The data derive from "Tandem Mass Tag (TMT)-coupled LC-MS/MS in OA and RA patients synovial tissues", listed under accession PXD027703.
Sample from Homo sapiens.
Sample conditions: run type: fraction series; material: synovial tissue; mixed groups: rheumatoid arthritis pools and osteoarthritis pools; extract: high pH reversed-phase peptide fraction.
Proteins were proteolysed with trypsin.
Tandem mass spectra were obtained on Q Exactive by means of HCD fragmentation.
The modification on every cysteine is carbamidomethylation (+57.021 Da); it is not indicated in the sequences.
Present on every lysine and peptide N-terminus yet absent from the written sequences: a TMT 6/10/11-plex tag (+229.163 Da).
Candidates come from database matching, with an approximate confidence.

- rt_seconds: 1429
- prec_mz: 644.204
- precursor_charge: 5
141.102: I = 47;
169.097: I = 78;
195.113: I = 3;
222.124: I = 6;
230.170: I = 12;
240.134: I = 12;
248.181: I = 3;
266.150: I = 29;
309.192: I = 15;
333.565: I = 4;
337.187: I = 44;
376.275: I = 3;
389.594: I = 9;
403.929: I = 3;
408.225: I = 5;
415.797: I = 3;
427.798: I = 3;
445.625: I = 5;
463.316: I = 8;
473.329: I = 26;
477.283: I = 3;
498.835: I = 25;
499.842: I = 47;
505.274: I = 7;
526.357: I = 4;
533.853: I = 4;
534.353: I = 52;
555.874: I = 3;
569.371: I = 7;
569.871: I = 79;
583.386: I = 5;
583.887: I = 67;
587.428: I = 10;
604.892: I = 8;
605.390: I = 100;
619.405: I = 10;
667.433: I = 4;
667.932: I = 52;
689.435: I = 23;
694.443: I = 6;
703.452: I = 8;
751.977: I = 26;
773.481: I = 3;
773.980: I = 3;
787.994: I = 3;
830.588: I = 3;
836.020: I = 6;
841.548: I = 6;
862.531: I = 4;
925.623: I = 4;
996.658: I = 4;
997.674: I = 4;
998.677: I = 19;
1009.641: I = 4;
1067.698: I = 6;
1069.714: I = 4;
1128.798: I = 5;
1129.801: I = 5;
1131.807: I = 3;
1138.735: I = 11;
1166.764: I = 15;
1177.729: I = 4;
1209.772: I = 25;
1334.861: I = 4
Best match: KPVAAAAAAPAPAPAPAPAPAPAKPK as its M+1 isotope
Estimated confidence: very high
Monoisotopic mass: 3214.9729 Da; Bonds covered: 19 of 25; Source protein: Myosin light chain 1/3, skeletal muscle isoform (MYL1, P05976); Position in protein: 9-34
Matched peaks: internal AP-28 = 141.102, internal AP = 169.097, cleaved tag = 230.170, internal AAP = 240.134, internal PAP = 266.150, y5^3 = 333.565, internal APAP = 337.187, y1 = 376.275, y7^3 = 389.594, y3^2 = 415.797, b4^2 = 427.798, y9^3 = 445.625, b5^2 = 463.316, y2 = 473.329, b6^2 = 498.835, y5^2 = 499.842, internal PAPAPA = 505.274, internal PAK = 526.357, b7^2 = 534.353, b8^2 = 569.871, y7^2 = 583.887, b1 = 587.428, b9^2 = 605.390, y8^2 = 619.405, y9^2 = 667.932, b11^2 = 689.435, internal PAPAK = 694.443, y10^2 = 703.452, y11^2 = 751.977, b13^2 = 773.481, b13^2 iso1 = 773.980, y3 = 830.588, y13^2 = 836.020, b5 = 925.623, b6 = 996.658, y5 = 998.677, b7 = 1067.698, y6 = 1069.714, b8 = 1138.735, y7 = 1166.764, b9 = 1209.772, y9 = 1334.861